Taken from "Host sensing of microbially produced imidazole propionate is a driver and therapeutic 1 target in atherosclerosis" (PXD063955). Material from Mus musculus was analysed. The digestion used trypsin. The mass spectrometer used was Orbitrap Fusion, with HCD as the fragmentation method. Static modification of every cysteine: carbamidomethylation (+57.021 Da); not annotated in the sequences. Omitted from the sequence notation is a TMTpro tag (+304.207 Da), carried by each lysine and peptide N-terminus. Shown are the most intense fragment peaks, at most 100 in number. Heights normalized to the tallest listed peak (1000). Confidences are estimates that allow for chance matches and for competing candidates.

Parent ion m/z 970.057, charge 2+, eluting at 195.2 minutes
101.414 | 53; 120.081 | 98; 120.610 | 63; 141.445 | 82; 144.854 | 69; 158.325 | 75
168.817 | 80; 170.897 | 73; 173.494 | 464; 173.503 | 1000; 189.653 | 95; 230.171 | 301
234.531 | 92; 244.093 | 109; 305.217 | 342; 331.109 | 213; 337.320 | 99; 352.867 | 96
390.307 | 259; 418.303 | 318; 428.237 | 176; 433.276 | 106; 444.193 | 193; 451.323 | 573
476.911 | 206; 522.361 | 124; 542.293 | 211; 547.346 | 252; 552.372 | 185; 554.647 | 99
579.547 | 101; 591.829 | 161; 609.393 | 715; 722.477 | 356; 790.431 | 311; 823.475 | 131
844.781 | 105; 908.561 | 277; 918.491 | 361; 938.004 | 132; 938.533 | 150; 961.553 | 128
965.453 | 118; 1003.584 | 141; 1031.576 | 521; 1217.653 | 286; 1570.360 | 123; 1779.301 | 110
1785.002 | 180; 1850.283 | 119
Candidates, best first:
#1 LEQDQLWIGTK (99%)
Protein's organism: Mus musculus
Measured neutral mass: 1938.099 Da
Order not shown by the fragments: Q3-D4
Peak identities: 244.09: int QD, 305.22: cleaved tag, 390.31: a1, 418.30: b1, 451.32: y1, 547.35: b2, 552.37: y2, 609.39: y3, 722.48: y4, 790.43: b4, 908.56: y5, 918.49: b5, 961.55: p-NH3 2+, 1003.58: a6, 1031.58: b6, 1217.65: b7